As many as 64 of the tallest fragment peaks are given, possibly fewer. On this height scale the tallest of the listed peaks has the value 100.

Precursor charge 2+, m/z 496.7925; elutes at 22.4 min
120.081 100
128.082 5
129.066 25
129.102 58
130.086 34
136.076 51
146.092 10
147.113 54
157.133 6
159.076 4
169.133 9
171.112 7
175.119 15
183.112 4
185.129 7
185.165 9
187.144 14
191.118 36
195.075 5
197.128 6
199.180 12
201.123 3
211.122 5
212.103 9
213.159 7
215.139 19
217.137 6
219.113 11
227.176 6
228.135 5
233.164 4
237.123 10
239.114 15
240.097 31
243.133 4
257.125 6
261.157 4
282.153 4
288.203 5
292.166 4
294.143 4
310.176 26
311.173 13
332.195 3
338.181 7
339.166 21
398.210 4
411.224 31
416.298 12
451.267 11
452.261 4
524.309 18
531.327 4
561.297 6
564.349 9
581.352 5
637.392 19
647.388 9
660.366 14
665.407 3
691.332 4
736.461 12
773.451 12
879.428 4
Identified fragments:
147.113 → y1 +K
310.176 → y2 +Y
411.224 → y3 +T
524.309 → y4 +I
637.392 → y5 +L
736.461 → y6 +V
257.125 → b2 +QQ
129.102 → y1-H2O
130.086 → y1-NH3
292.166 → y2-H2O
239.114 → b2-H2O
240.097 → b2-NH3
338.181 → b3-H2O
339.166 → b3-NH3
451.267 → b4-H2O
564.349 → b5-H2O
136.076 → imm. Y
Likeliest peptide: QQVLITYK (99%)
Mods: none; Elemental formula: C46H77N11O13; Calculated monoisotopic mass: 991.5702 Da; Precursor mass error: +0.2 ppm; Share of listed intensity explained: 46%; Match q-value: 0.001; Protein match: Annexin (ANXA4, A0A8V0Z731); Taxon: Gallus gallus; Precursor neutral mass: 991.570 Da

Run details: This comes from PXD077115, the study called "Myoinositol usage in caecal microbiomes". Sample species: Gallus gallus. Culture cell pellets washed in PBS, lysed in SDS buffer, SDS-PAGE with in-gel trypsin digestion, C18 stage-tip cleanup; label-free LC-MS/MS on Orbitrap; protein-SIP analysis with Sipros4. Experimental condition: material: enrichment culture cell pellet from caecal digesta; treatment: 13C-labelled myo-inositol, 1 mM; dose: 1 mM; time: 8 hour incubation; medium: anaerobic minimal medium, 39 °C. The sample was digested using trypsin. The fragmentation method was HCD, and the measurements were made on Q Exactive HF.